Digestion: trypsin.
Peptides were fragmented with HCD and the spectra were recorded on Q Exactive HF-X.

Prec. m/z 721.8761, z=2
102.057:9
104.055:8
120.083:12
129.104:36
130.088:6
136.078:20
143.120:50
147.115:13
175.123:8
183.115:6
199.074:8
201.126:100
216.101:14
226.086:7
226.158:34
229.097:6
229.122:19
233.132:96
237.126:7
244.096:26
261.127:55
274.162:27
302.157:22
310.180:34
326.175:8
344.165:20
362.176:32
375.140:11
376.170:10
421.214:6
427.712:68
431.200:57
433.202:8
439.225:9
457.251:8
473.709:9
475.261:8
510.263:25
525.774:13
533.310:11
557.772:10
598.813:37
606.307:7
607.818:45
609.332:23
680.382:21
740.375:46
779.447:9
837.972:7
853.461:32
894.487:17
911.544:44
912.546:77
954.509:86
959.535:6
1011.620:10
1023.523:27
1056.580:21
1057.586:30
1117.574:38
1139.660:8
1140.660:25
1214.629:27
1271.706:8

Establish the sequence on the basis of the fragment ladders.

The precursor has m/z 721.8761 and charge 2+, which gives a neutral mass of 1441.738 Da.

Beginning at water plus a proton (19.018), read the y ions from the C-terminus:
y1 147.115: +128.097 = K
y2 310.180: +163.065 = Y
y3 439.225: +129.045 = E
y4 510.263: +71.038 = A
y5 609.332: +99.069 = V
y6 740.375: +131.043 = M
y7 853.461: +113.086 = L/I
y8 954.509: +101.048 = T
y9 1117.574: +163.065 = Y
y10 1214.629: +97.055 = P
From the last y ion to the intact peptide (MH+): 228.12 = tentatively D + L/I, or E + V, order unknown

b series, reading in from the N-terminus, initial value a proton (1.007):
b2 229.122: +228.115 = tentatively D + L/I, or E + V, order unknown
b3 326.175: +97.053 = P

What the steps support is [228.115 Da]PYTLMVAEYK; they leave the rest open. Each L may be isoleucine.

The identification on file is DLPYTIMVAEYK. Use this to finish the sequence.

- DL: calculated 228.111, observed 228.115
Its calculated mass is 1441.716 Da, and the precursor gives 1441.738.

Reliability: near certain, 99%
Labelled peaks: imm(E) = 102.057 | imm(M) = 104.055 | y1-H2O = 129.104 | y1-NH3 = 130.088 | imm(Y) = 136.078 | y1 = 147.115 | a2 = 201.126 | b2 = 229.122 | internal-MVA = 302.157 | y2 = 310.180 | b3 = 326.175 | y6-NH3 2+ = 362.176 | y3-H2O = 421.214 | internal-MVAE = 431.200 | y3 = 439.225 | internal-LPYT = 475.261 | y4 = 510.263 | y10-H2O 2+ = 598.813 | internal-PYTIM = 606.307 | y10 2+ = 607.818 | y5 = 609.332 | y6 = 740.375 | y7 = 853.461 | y8 = 954.509 | y9 = 1117.574 | y10 = 1214.629